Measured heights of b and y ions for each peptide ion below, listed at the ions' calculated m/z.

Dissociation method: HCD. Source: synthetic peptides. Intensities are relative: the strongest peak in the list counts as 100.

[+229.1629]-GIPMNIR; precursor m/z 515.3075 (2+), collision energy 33
<peaks>
picco 175.119 int. 67 y1
picco 287.192 int. 25 b1
picco 288.203 int. 8 y2
picco 315.673 int. 2 y5++
picco 400.276 int. 100 b2
picco 402.246 int. 2 y3
picco 497.328 int. 4 b3
picco 533.286 int. 1 y4
picco 628.369 int. 29 b4
picco 630.339 int. 48 y5
picco 742.412 int. 55 b5
picco 743.423 int. 31 y6
picco 855.496 int. 16 b6
</peaks>

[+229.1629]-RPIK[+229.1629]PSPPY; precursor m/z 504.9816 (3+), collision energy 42
<peaks>
picco 182.081 int. 2 y1
picco 193.639 int. 6 b1++
picco 279.134 int. 100 y2
picco 376.187 int. 86 y3
picco 386.271 int. 27 b1
picco 463.219 int. 2 y4
picco 477.337 int. 37 b4++
picco 483.324 int. 9 b2
picco 525.863 int. 9 b5++
picco 569.379 int. 27 b6++
picco 596.408 int. 11 b3
picco 917.529 int. 3 y6
</peaks>

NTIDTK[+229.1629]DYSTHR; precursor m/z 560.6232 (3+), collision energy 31
<peaks>
picco 175.119 int. 15 y1
picco 216.098 int. 18 b2
picco 413.226 int. 7 y3
picco 500.258 int. 14 y4
picco 568.307 int. 15 y7++
picco 618.830 int. 35 y8++
picco 663.321 int. 16 y5
picco 676.344 int. 100 y9++
picco 732.886 int. 73 y10++
picco 778.348 int. 21 y6
picco 783.410 int. 12 y11++
</peaks>

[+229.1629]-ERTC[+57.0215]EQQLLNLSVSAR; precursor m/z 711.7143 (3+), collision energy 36
<peaks>
picco 175.119 int. 36 y1
picco 246.156 int. 5 y2
picco 258.161 int. 5 b2++
picco 308.684 int. 4 b3++
picco 333.188 int. 10 y3
picco 359.213 int. 4 b1
picco 388.700 int. 3 b4++
picco 432.257 int. 9 y4
picco 453.221 int. 23 b5++
picco 515.314 int. 2 b2
picco 517.250 int. 27 b6++
picco 519.289 int. 36 y5
picco 581.280 int. 100 b7++
picco 616.362 int. 2 b3
picco 632.373 int. 26 y6
picco 637.822 int. 66 b8++
picco 694.364 int. 37 b9++
picco 746.416 int. 69 y7
picco 751.385 int. 54 b10++
picco 807.927 int. 15 b11++
picco 851.443 int. 13 b12++
picco 859.500 int. 62 y8
picco 887.965 int. 5 y15++
picco 900.977 int. 2 b13++
picco 905.435 int. 7 b5
picco 944.493 int. 4 b14++
picco 972.584 int. 29 y9
picco 980.012 int. 9 b15++
picco 1033.493 int. 11 b6
picco 1100.642 int. 13 y10
picco 1161.552 int. 11 b7
picco 1228.701 int. 9 y11
picco 1274.636 int. 7 b8
picco 1357.743 int. 2 y12
picco 1387.720 int. 3 b9
picco 1501.763 int. 2 b10
picco 1517.774 int. 2 y13
picco 1618.822 int. 1 y14
</peaks>

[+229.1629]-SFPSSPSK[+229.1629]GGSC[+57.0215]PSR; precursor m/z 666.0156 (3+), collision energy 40
<peaks>
picco 175.119 int. 74 y1
picco 262.151 int. 34 y2
picco 317.202 int. 96 b1
picco 359.204 int. 29 y3
picco 464.271 int. 78 b2
picco 519.234 int. 9 y4
picco 539.287 int. 5 y8++
picco 631.330 int. 41 y10++
picco 638.869 int. 7 b8++
picco 648.355 int. 27 b4
picco 663.288 int. 8 y6
picco 667.379 int. 4 b9++
picco 674.846 int. 20 y11++
picco 695.890 int. 8 b10++
picco 718.362 int. 18 y12++
picco 720.309 int. 33 y7
picco 735.387 int. 27 b5
picco 739.406 int. 13 b11++
picco 766.888 int. 100 y13++
picco 819.422 int. 13 b12++
picco 832.440 int. 4 b6
picco 840.422 int. 17 y14++
picco 911.464 int. 26 b14++
picco 919.472 int. 24 b7
picco 1164.599 int. 7 y9
picco 1261.652 int. 24 y10
picco 1348.684 int. 9 y11
picco 1435.716 int. 10 y12
picco 1532.769 int. 15 y13
</peaks>

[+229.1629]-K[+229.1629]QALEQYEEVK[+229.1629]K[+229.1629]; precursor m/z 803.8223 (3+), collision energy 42
<peaks>
picco 294.218 int. 11 b1++
picco 358.247 int. 28 b2++
picco 367.270 int. 8 y2++
picco 376.276 int. 100 y1
picco 393.766 int. 61 b3++
picco 416.805 int. 17 y3++
picco 450.308 int. 38 b4++
picco 481.326 int. 16 y4++
picco 514.829 int. 71 b5++
picco 545.847 int. 6 y5++
picco 578.858 int. 56 b6++
picco 587.428 int. 76 b1
picco 627.379 int. 9 y6++
picco 660.390 int. 12 b7++
picco 691.408 int. 5 y7++
picco 715.487 int. 48 b2
picco 724.911 int. 22 b8++
picco 733.534 int. 44 y2
picco 755.930 int. 5 y8++
picco 786.524 int. 50 b3
picco 789.432 int. 18 b9++
picco 812.472 int. 6 y9++
picco 832.602 int. 25 y3
picco 838.967 int. 4 b10++
picco 847.990 int. 4 y10++
picco 899.608 int. 29 b4
picco 961.645 int. 21 y4
picco 1028.651 int. 40 b5
picco 1090.687 int. 21 y5
picco 1156.709 int. 22 b6
picco 1253.751 int. 11 y6
picco 1319.772 int. 9 b7
picco 1448.815 int. 8 b8
picco 1510.852 int. 5 y8
picco 1577.858 int. 9 b9
picco 1676.926 int. 5 b10
</peaks>

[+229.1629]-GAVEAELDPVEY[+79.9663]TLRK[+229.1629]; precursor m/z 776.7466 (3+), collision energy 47
<peaks>
picco 266.692 int. 4 y2++
picco 287.192 int. 45 b1
picco 323.234 int. 3 y3++
picco 358.229 int. 95 b2
picco 373.758 int. 3 y4++
picco 376.276 int. 69 y1
picco 457.297 int. 55 b3
picco 495.273 int. 8 y5++
picco 532.377 int. 2 y2
picco 559.794 int. 4 y6++
picco 586.340 int. 100 b4
picco 645.461 int. 4 y3
picco 657.377 int. 51 b5
picco 657.855 int. 21 y8++
picco 786.419 int. 50 b6
picco 899.504 int. 6 b7
picco 989.538 int. 3 y5
picco 1014.531 int. 31 b8
picco 1118.581 int. 2 y6
picco 1314.702 int. 7 y8
</peaks>

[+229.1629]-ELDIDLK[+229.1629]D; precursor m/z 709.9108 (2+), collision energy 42
<peaks>
picco 359.213 int. 64 b1
picco 360.210 int. 5 y4++
picco 472.297 int. 18 b2
picco 491.303 int. 25 y2
picco 587.324 int. 100 b3
picco 604.387 int. 54 y3
picco 643.392 int. 7 b7++
picco 700.408 int. 14 b4
picco 719.414 int. 16 y4
picco 815.435 int. 72 b5
picco 832.498 int. 19 y5
picco 928.519 int. 12 b6
picco 947.525 int. 7 y6
picco 1060.609 int. 7 y7
</peaks>

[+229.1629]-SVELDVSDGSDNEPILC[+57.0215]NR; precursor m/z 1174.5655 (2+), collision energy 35
<peaks>
picco 175.119 int. 14 y1
picco 289.162 int. 6 y2
picco 317.202 int. 36 b1
picco 416.271 int. 21 b2
picco 449.193 int. 9 y3
picco 545.313 int. 48 b3
picco 562.277 int. 9 y4
picco 658.397 int. 15 b4
picco 772.413 int. 41 y6
picco 773.424 int. 100 b5
picco 872.493 int. 16 b6
picco 901.456 int. 3 y7
picco 959.525 int. 7 b7
picco 1015.499 int. 34 y8
picco 1074.552 int. 24 b8
picco 1130.526 int. 3 y9
picco 1131.573 int. 5 b9
picco 1217.558 int. 2 y10
picco 1274.579 int. 33 y11
picco 1333.632 int. 9 b11
picco 1389.606 int. 4 y12
picco 1447.675 int. 3 b12
picco 1476.638 int. 8 y13
picco 1575.707 int. 9 y14
picco 1576.718 int. 27 b13
picco 1690.734 int. 2 y15
picco 1803.818 int. 2 y16
</peaks>

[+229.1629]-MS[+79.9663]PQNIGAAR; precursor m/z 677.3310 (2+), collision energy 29
<peaks>
picco 175.119 int. 23 y1
picco 246.156 int. 3 y2
picco 317.193 int. 2 y3
picco 361.211 int. 18 b1
picco 374.215 int. 9 y4
picco 487.299 int. 7 y5
picco 528.209 int. 32 b2
picco 601.342 int. 6 y6
picco 729.400 int. 1 y7
picco 753.320 int. 3 b4
picco 826.453 int. 100 y8
picco 867.363 int. 5 b5
picco 980.447 int. 3 b6
picco 993.451 int. 2 y9
picco 1037.469 int. 2 b7
picco 1108.506 int. 2 b8
picco 1179.543 int. 3 b9
</peaks>

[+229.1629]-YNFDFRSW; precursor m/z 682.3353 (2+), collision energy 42
<peaks>
picco 205.097 int. 20 y1
picco 292.129 int. 17 y2
picco 393.234 int. 24 b1
picco 448.230 int. 4 y3
picco 507.276 int. 35 b2
picco 595.299 int. 77 y4
picco 654.345 int. 19 b3
picco 769.372 int. 100 b4
picco 857.394 int. 4 y6
picco 916.440 int. 12 b5
picco 971.437 int. 4 y7
</peaks>

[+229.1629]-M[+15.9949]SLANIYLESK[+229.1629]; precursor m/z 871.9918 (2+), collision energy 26
<peaks>
picco 376.276 int. 47 y1
picco 377.206 int. 42 b1
picco 463.308 int. 96 y2
picco 464.238 int. 20 b2
picco 577.322 int. 36 b3
picco 592.350 int. 50 y3
picco 648.359 int. 33 b4
picco 705.434 int. 43 y4
picco 762.402 int. 34 b5
picco 868.498 int. 100 y5
picco 875.486 int. 53 b6
picco 981.582 int. 27 y6
picco 1038.549 int. 26 b7
picco 1095.625 int. 44 y7
picco 1151.633 int. 23 b8
picco 1166.662 int. 50 y8
picco 1279.746 int. 28 y9
picco 1280.676 int. 41 b9
picco 1366.778 int. 47 y10
</peaks>